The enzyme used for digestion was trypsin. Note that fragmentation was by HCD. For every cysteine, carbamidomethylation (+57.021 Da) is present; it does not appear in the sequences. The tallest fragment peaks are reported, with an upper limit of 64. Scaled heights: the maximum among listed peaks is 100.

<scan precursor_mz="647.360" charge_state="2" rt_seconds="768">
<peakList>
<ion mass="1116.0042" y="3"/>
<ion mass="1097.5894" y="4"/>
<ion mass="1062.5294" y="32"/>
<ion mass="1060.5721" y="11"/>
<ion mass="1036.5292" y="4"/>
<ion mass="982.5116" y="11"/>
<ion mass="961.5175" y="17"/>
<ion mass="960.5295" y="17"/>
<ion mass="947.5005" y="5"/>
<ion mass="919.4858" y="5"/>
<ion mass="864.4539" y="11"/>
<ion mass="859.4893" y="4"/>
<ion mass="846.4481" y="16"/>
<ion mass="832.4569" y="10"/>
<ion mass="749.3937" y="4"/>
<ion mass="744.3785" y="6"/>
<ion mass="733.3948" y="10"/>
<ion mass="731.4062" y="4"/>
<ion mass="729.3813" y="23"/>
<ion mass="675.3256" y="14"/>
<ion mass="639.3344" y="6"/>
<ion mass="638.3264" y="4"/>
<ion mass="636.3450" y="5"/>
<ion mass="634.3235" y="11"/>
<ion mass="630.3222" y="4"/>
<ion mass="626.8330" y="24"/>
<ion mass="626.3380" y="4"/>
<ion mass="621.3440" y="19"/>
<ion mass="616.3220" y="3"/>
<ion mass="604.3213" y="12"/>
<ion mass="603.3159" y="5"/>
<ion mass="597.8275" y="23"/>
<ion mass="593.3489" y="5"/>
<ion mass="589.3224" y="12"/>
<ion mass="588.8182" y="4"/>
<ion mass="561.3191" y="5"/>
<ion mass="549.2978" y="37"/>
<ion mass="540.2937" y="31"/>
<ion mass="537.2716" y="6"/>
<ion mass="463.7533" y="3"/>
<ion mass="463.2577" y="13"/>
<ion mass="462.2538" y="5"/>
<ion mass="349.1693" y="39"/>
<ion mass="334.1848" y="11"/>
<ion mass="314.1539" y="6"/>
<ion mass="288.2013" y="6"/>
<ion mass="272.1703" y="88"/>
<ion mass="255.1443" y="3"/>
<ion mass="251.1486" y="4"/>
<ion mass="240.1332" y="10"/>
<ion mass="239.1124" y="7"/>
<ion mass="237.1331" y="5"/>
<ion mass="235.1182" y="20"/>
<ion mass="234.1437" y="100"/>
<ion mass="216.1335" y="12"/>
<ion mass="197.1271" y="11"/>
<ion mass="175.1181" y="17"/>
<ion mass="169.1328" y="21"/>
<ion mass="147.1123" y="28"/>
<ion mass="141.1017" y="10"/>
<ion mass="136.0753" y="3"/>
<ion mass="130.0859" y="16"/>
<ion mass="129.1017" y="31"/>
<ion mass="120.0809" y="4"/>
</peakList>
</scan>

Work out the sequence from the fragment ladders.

Converting the precursor at m/z 647.360 (2+) to neutral mass gives 1292.705 Da.

From a start of water plus a proton (19.018), the y ions read from the C-terminal end:
y1 147.1123: +128.0945 = K
y2 234.1437: +87.0314 = S
y3 349.1693: +115.0256 = maybe D
y4 462.2538: +113.0845 = L/I
y5 561.3191: +99.0653 = V
y 859.4893: +298.1702 = a gap of unknown composition
y 960.5295: +101.0402 = T
y 1097.5894: +137.0599 = H
Step from the final y ion to the whole peptide (MH+): 196.12 = a gap that could be P + V

b ladder, read from the N-terminal end, beginning with a proton (1.007):
b2 197.1271: +196.1198 = a gap that could be P + V
b3 334.1848: +137.0577 = H
b 634.3235: +300.1387 = a gap that could be H + Y, or N + W
b 733.3948: +99.0713 = V
b 832.4569: +99.0621 = V
b 1060.5721: +228.1152 = a gap that could be D + L/I, or E + V
Delta mass, final b ion to full peptide (MH+ minus water): 215.13 = a gap that could be K + S

b 634.3235 plus y 859.4893 differs from the neutral mass plus two protons by 199.09 = a gap that could be A + Q

Sequence with mass gaps: <196.1198>HT<199.09>VVL<115.0256>SK. I and L are not distinguished.

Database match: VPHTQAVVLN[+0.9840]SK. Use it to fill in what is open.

196.1198: VP, 196.121 by calculation
199.09: QA, 199.096 by calculation
115.0256: N[+0.9840], 115.027 by calculation
Peptide mass: 1292.709 Da (calculated).

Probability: 99%
Assigned peaks: 129.1017 y1-H2O, 130.0859 y1-NH3, 147.1123 y1, 169.1328 a2, 197.1271 b2, 216.1335 y2-H2O, 234.1437 y2, 235.1182 PH internal, 239.1124 HT internal, 334.1848 b3, 349.1693 y3, 462.2538 y4, 540.2937 y10-H2O++, 549.2978 y10++, 561.3191 y5, 588.8182 y11-H2O++, 597.8275 y11++, 616.3220 b6-H2O, 634.3235 b6, 733.3948 b7, 832.4569 b8, 859.4893 y8, 960.5295 y9, 1060.5721 b10, 1097.5894 y10